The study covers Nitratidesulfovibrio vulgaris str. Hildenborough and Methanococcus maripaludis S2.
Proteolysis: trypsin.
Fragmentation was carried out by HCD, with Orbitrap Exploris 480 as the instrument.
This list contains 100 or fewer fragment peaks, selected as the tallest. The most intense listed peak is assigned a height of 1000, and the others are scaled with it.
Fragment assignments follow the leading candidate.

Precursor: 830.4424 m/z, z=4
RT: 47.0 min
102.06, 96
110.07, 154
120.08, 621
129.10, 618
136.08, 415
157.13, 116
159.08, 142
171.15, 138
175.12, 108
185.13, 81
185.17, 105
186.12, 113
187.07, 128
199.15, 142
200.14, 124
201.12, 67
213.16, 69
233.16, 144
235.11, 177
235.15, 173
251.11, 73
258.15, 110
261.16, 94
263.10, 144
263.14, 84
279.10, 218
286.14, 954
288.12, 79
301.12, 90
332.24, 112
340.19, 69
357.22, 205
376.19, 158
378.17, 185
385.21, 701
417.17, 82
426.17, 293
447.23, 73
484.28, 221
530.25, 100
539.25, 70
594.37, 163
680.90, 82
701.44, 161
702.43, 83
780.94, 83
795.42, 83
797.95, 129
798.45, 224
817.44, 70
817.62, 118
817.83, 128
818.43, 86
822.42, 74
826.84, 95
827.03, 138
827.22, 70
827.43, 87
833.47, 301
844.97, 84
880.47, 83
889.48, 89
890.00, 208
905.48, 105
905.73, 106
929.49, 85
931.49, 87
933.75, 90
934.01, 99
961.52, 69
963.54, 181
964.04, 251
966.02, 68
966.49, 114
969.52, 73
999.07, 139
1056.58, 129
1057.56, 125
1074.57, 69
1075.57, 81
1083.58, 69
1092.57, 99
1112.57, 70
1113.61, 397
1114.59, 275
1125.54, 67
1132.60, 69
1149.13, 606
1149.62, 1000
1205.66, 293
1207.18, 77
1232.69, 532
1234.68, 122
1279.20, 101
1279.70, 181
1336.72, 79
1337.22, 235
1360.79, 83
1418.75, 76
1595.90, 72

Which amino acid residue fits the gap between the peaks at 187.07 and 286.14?
Delta = 99.07; match: valine (V) (residue mass 99.07).

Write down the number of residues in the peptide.
It has 30 residues.

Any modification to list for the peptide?
The answer is no.

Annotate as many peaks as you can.
y5 594.37
y11 1232.69
y12 1360.79
y12++ 680.90
y14++ 797.95
y15++ 833.47
y16++ 890.00
y17++ 963.54
y18++ 999.07
y19++ 1056.58
y20++ 1113.61
y21++ 1149.13
y22++ 1205.66
y23++ 1279.20
y24++ 1336.72
b2 187.07
b3 286.14
b4 385.21
b5 484.28
b20++ 1092.57
y1-H2O 129.10
a2 159.08
a3 258.15
a4 357.22
internal LA-CO 157.13
internal VV-CO 171.15
internal LA 185.13
internal GK 186.12
internal VV 199.15
internal AK 200.14
internal FL-CO 233.16
internal AY 235.11
internal VY-CO 235.15
internal YD-CO 251.11
internal FL 261.16
internal DF 263.10
internal VY 263.14
internal YD 279.10
internal AND 301.12
internal DFL 376.19
internal VYD 378.17
internal YDF 426.17
internal YDFL 539.25
Imm-E 102.06
Imm-F 120.08
Imm-Y 136.08
y14++ isotope 798.45
y17++ isotope 964.04
y21++ isotope 1149.62
y23++ isotope 1279.70
y24++ isotope 1337.22

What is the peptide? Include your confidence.
ADVVVYDFLANDAFLAYAKPDAEIIYVGKK, secure, 99%

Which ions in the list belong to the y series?
y5, y11, y12, y14, y15, y16, y17, y18, y19, y20, y21, y22, y23 and y24.

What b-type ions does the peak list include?
b2, b3, b4, b5 and b20.

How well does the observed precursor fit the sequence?
m/z calculated: 830.4379. Resulting error: +5.5 ppm.

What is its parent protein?
uroporphyrinogen-III C-methyltransferase (DVU_0734, Q72E45, Nitratidesulfovibrio vulgaris), residues 27 to 56.